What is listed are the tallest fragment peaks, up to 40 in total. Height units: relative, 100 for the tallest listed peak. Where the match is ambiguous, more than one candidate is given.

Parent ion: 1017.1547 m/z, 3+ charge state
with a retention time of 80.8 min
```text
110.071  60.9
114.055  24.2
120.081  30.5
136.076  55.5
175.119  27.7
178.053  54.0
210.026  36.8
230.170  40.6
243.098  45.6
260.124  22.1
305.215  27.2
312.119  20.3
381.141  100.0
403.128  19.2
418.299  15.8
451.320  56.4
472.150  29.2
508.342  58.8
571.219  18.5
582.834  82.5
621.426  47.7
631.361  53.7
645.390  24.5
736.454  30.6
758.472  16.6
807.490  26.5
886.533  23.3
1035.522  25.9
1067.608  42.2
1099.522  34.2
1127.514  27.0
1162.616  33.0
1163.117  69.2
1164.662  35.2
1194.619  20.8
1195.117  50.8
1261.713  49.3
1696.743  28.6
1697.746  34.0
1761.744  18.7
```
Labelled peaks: y(1) +K(tmtpro) at 451.32, y(2) +G at 508.34, y(3) +L at 621.43, y(4) +D at 736.45, y(5) +A at 807.49, y(7) +PY at 1067.61, y(8) +P at 1164.66, y(8)^2 at 582.83, y(9) +P at 1261.71, y(9)^2 at 631.36, y(18)^2 at 1194.62, b(1) +(ac)-A at 114.06, b(2) +E at 243.10, b(3) +C(cam) at 403.13, y(18)-CH4SO^2 at 1162.62, imm. Y at 136.08, tag ion at 305.22, y(18)-CH4SO^2+i at 1163.12, y(18)^2+i at 1195.12
Best hit: (ac)-AEC(cam)C(cam)VPVC(cam)PRPM(ox)C(cam)IPPPYADLGK(tmtpro) (prob. 98%)
Chemical formula: C125[13C]7H210N32[15N]2O38S5 | Calculated monoisotopic mass: 3048.4324 Da | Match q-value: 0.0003 | Protein match: Non-selective voltage-gated ion channel VDAC2 (Vdac2, Q60930) | Position in protein: 2-24 | Protein's organism: Mus musculus | Measured neutral mass: 3048.442 Da

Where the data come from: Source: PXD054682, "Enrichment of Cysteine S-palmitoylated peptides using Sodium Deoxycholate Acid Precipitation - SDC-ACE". The study covers Acyrthosiphon pisum and Mus musculus. Sample details: material: tissue membrane protein fraction (pooled TMT mix of six tissues); tmt channels: kidney, heart, brain, liver, brown adipose tissue, white adipose tissue (2 replicates each), tissue mixture; extract: SDC-ACE enriched de-palmitoylated peptides; method: TMTpro labelling, high pH RP fractionation, Orbitrap Exploris 480, HCD; fraction: high pH fraction 05. The protease used was trypsin. The method of fragmentation was HCD.